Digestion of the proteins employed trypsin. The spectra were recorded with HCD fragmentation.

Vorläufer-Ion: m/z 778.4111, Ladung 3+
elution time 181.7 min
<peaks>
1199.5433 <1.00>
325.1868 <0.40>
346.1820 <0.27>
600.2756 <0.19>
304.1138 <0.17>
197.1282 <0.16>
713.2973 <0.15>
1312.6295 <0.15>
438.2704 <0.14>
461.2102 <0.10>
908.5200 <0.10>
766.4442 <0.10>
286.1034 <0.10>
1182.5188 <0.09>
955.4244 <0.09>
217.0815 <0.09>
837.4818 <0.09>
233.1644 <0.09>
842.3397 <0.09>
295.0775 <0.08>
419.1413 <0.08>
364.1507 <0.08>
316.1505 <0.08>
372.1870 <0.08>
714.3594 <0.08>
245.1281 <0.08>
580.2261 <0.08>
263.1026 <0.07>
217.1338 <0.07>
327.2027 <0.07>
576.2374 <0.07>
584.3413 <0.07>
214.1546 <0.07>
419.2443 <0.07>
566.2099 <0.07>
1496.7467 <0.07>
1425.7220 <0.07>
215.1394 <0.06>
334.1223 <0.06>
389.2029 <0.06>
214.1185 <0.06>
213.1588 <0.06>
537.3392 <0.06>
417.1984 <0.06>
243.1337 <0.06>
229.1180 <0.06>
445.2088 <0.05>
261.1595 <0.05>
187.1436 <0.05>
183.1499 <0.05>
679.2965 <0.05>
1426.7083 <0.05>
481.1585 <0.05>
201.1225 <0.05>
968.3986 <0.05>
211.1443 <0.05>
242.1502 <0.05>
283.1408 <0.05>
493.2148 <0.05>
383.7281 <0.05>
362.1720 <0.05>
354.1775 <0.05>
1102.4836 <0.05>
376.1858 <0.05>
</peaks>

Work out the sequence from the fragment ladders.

Precursor: m/z 778.4111; charge: 3+; neutral mass: 2332.211 Da.

The y ions, taken from the C-terminus, build up from water plus a proton (19.018):
y? 346.1820: +327.1642 = an open gap
y? 461.2102: +115.0282 = D
y? 576.2374: +115.0272 = D
y? 713.2973: +137.0599 = H
y? 842.3397: +129.0424 = E
y? 955.4244: +113.0847 = L/I
y? 1102.4836: +147.0592 = F
y? 1199.5433: +97.0597 = P
y? 1312.6295: +113.0862 = L/I
y? 1425.7220: +113.0925 = L/I
y? 1496.7467: +71.0247 = A
Intact peptide (MH+) less the final y ion: 836.47 = an open gap

b series read N-terminus first; origin at a proton (1.007):
b2 197.1282: +196.1209 = perhaps P + V (order unknown)
b3 325.1868: +128.0586 = Q
b4 438.2704: +113.0836 = L/I
b5 537.3392: +99.0688 = V
b? 766.4442: +229.1050 = perhaps Q + T (order unknown)
b? 837.4818: +71.0376 = A
b? 908.5200: +71.0382 = A

Reading, N- to C-terminus: [196.1209 Da]QLV[229.1050 Da]AALLPFLEHDD[327.1642 Da] (unresolved stretches are given as masses). Any L could be I.

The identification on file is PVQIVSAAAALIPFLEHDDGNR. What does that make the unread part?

The gap of 196.1209 is PV, calculated 196.121.
The gap of 229.1050 is SAA, calculated 229.106.
The gap of 327.1642 is GNR, calculated 327.166.
Its calculated mass is 2332.218 Da, and the precursor gives 2332.211.

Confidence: firm, 99%
Peak identities: 183.1499 [int(IP-CO)], 197.1282 [b2], 211.1443 [int(IP)], 213.1588 [int(IV)], 214.1185 [int(AAA)], 214.1546 [int(QI-CO)], 215.1394 [int(LE-CO)], 217.1338 [int(PF-CO)], 233.1644 [int(FL-CO)], 242.1502 [int(QI)], 243.1337 [int(LE)], 245.1281 [int(PF)], 261.1595 [int(FL)], 325.1868 [b3], 327.2027 [int(AAAL)], 346.1820 [y3], 438.2704 [b4], 461.2102 [y4], 537.3392 [b5], 576.2374 [y5], 600.2756 [y10++], 713.2973 [y6], 766.4442 [b8], 837.4818 [b9], 842.3397 [y7], 908.5200 [b10], 955.4244 [y8], 1102.4836 [y9], 1182.5188 [y10-NH3], 1199.5433 [y10], 1312.6295 [y11], 1425.7220 [y12], 1496.7467 [y13]